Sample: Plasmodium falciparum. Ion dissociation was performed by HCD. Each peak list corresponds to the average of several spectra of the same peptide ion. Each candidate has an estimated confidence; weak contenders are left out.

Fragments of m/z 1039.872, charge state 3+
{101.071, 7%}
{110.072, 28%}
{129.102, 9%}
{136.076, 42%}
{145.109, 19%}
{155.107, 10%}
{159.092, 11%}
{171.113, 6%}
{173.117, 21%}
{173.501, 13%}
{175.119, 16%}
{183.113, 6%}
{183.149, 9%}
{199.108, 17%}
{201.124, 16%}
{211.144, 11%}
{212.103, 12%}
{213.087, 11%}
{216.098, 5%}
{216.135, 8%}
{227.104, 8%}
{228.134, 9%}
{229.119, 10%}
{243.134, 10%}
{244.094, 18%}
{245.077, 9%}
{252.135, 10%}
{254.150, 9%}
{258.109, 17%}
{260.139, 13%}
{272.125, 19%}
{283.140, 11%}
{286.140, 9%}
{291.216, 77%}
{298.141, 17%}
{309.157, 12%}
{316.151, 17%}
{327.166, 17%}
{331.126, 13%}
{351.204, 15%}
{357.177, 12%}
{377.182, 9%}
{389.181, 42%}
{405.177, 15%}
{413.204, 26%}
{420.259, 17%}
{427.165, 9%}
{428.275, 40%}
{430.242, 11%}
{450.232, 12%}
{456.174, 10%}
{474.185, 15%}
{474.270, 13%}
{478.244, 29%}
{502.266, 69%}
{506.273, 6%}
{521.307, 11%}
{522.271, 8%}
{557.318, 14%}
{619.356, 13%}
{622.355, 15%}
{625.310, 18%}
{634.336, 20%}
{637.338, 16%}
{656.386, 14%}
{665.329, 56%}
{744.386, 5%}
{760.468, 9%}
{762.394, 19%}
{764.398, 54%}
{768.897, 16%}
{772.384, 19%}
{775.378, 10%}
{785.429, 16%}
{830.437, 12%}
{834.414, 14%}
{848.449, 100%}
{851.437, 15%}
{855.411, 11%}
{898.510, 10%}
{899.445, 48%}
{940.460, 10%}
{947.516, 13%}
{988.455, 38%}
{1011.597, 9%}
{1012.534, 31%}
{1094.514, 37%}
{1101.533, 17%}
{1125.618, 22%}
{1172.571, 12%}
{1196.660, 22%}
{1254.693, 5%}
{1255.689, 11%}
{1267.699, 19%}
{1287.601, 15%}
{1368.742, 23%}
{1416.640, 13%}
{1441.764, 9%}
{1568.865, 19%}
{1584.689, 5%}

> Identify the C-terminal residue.
Arginine, R.

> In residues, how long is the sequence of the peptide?
27 residues long.

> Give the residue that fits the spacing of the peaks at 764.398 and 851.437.
A gap of 87.039 fits serine (S), residue mass 87.032.

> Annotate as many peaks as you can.
175.119 → y1 +R
634.336 → y5
762.394 → y6 +Q
899.445 → y7 +H
450.232 → y7++
1012.534 → y8 +I
1125.618 → y9 +L
1196.660 → y10 +A
1267.699 → y11 +A
1368.742 → y12 +T
1568.865 → y14 +SL
260.139 → b1 +(+144.10)-D
389.181 → b2 +E
502.266 → b3 +I
665.329 → b4 +Y
764.398 → b5 +V
851.437 → b6 +S
1094.514 → b9 +GAD
309.157 → y5-NH3++
744.386 → y6-H2O
474.270 → a3
637.338 → a4
216.098 → int. SGA
244.094 → int. GAD
331.126 → int. SGAD
357.177 → int. IEN
101.071 → imm(Q)
110.072 → imm(H)
136.076 → imm(Y)
145.109 → intact tag

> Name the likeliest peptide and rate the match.
* (+144.10)-DEIYVSGADIENVSLTAALIHQSVLC(+57.02)R - firm, 99%